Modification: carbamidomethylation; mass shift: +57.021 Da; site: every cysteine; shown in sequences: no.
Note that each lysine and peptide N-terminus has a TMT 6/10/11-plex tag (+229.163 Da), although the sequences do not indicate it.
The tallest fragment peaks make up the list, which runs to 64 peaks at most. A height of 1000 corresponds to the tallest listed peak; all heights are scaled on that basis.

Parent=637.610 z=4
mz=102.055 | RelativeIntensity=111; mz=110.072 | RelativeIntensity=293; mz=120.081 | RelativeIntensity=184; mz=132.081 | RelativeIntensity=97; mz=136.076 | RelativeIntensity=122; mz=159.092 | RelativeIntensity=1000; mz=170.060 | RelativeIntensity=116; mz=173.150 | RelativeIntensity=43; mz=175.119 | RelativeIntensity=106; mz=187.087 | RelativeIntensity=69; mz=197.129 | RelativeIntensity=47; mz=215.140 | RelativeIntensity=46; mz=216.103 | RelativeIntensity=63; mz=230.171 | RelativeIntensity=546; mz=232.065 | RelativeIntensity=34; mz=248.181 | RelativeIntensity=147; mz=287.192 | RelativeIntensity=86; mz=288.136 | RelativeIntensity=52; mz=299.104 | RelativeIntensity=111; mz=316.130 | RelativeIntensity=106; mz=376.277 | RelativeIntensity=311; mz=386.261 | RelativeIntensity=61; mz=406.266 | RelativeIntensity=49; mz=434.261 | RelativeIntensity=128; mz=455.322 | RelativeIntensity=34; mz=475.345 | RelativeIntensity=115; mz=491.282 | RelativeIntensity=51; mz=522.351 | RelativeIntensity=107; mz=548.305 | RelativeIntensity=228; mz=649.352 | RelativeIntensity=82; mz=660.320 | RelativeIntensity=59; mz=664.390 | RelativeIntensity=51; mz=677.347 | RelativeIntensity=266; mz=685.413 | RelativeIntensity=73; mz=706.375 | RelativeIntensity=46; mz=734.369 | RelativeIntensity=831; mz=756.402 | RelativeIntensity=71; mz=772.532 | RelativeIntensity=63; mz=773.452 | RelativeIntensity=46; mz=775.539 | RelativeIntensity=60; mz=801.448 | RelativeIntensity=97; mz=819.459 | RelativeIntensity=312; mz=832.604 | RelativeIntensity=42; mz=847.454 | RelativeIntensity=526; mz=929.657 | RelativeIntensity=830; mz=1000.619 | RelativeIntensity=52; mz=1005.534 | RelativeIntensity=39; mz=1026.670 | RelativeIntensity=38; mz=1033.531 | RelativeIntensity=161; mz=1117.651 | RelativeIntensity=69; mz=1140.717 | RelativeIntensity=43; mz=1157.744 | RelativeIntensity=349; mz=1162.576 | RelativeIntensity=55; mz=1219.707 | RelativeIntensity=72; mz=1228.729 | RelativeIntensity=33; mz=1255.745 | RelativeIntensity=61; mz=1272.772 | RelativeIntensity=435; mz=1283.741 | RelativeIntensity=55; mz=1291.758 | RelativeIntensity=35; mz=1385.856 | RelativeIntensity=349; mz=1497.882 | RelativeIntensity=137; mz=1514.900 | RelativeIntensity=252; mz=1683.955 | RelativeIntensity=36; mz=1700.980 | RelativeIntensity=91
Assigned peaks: y1 +K (376.28), y2 +V (475.35), y3 +K (832.60), y4 +P (929.66), y5²⁺ +N (522.35), y6 +N (1157.74), y7 +D (1272.77), y8 +I (1385.86), y9 +E (1514.90), y10 +W (1700.98), b1 +G (287.19), b2 +F (434.26), b3 +N (548.31), b4 +E (677.35), b5 +G (734.37), b6 +L (847.45), b7 +W (1033.53), b8 +E (1162.58), y5-NH3 (1026.67), y6-NH3 (1140.72), y7-NH3 (1255.75), y9-NH3 (1497.88), y10-NH3 (1683.96), b4-NH3 (660.32), a2 (406.27), a4 (649.35), a5 (706.38), a6 (819.46), a7 (1005.53), internal-WE-CO (288.14), internal-WE (316.13), internal-PK (455.32), E immonium (102.06), F immonium (120.08), W immonium (159.09), tag ion (230.17)
Best hit: GFNEGLWEIDNNPKVK
How sure: secure
Molecular formula: C108[13C]12H186N25[15N]3O32; Source protein: PC4 and SFRS1-interacting protein (PSIP1, O75475); Measured neutral mass: 2546.411 Da; Order not shown by the fragments: none

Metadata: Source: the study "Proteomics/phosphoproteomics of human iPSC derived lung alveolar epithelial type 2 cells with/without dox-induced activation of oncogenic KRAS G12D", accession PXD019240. The sample originates from Homo sapiens. Sample details: strain: iPSC line with NKX2-1 GFP and SFTPC tdTomato reporters; material: iPSC-derived alveolar epithelial type 2 cells; genotype: doxycycline-inducible KRAS G12D in AAVS1; extract: whole proteome; tmt mix: doxycycline vs vehicle. The protease here was trypsin. For these measurements the instrument was Q Exactive HF-X. Processing: isotope clusters collapsed and converted to charge 1; other peaks left as measured.